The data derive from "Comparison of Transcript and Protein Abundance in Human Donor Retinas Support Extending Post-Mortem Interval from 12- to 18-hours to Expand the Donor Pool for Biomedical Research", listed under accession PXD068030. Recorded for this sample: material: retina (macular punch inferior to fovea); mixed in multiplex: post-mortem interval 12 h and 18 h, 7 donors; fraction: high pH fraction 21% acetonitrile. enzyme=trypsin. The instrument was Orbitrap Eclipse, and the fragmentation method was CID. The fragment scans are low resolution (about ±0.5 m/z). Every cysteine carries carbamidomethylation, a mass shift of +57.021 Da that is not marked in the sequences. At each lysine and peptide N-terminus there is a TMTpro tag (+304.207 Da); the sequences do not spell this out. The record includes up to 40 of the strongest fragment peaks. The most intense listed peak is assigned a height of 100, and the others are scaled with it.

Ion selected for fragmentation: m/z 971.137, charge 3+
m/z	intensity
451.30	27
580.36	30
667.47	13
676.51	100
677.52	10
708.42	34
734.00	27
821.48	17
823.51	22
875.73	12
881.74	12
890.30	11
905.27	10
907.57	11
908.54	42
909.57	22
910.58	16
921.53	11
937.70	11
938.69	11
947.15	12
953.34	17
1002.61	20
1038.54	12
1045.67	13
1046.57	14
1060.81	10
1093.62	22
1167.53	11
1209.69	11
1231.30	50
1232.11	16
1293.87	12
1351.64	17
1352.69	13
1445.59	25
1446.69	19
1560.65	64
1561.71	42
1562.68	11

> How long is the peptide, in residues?
18 residues.

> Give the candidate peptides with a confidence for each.
EFLESQEDYDPCWSLQEK 0.99

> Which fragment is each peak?
676.51 → y8++
1560.65 → b10
1231.30 → b17++
908.54 → y5
1561.71 → b10 M+1
708.42 → y3
580.36 → y2
734.00 → y9++
451.30 → y1
1445.59 → b9
1093.62 → b15-H2O++
823.51 → b4
1002.61 → b13++
1446.69 → b9 M+1
821.48 → y4
1351.64 → y8
1352.69 → y8 M+1
1038.54 → b6
1167.53 → b7
937.70 → y12++

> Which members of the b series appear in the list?
b4, b6, b7, b9, b10, b13 and b17.

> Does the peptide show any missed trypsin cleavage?
No missed cleavages.

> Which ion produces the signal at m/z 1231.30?
m/z 1231.30: b17++, the first 17 residues (EFLESQEDYDPCWSLQE), charge 2+.